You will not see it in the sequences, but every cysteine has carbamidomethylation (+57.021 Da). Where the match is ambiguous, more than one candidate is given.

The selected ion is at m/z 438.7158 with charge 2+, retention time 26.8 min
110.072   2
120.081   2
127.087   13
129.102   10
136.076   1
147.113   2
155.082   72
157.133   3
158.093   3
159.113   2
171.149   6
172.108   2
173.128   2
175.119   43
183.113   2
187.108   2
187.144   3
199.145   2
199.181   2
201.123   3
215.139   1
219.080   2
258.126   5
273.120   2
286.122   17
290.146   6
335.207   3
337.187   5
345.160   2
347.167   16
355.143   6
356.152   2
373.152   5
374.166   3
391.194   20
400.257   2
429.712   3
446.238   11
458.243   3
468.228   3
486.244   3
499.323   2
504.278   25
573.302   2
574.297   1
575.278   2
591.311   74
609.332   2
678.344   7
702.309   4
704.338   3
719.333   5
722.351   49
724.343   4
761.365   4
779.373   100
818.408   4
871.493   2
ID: PGMSLTDR
Estimated probability: 99%
Competing matches: none
Molecular formula: C35H61N11O13S
Calculated monoisotopic mass: 875.4171 Da
Precursor mass error: -0.1 ppm
Matched intensity: 82%
Source protein: Interferon regulatory factor 3 (IRF3, Q14653)
Protein positions: 248-255
Precursor neutral mass: 875.417 Da
Order not fixed by the main ion series: none
Peak assignments: 779.37 (y7), 591.31 (y5), 155.08 (b2), 722.35 (y6), 175.12 (y1), 504.28 (y4), 391.19 (y3), 286.12 (b3), 127.09 (a2), 355.14 (b4-H2O), 290.15 (y2), 258.13 (a3), 373.15 (b4), 702.31 (b7), 761.37 (y7-H2O), 201.12 (SL internal), 374.17 (y3-NH3), 158.09 (y1-NH3), 486.24 (b5), 704.34 (y6-H2O), 458.24 (a5), 429.71 (precursor-H2O^2), 468.23 (b5-H2O), 187.14 (LT-CO internal), 573.30 (y5-H2O), 219.08 (MS internal), 183.11 (SL-H2O internal), 345.16 (a4), 173.13 (SL-CO internal), 273.12 (y2-NH3), 215.14 (LT internal)

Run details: Species of origin: Homo sapiens. Fragmentation technique: HCD.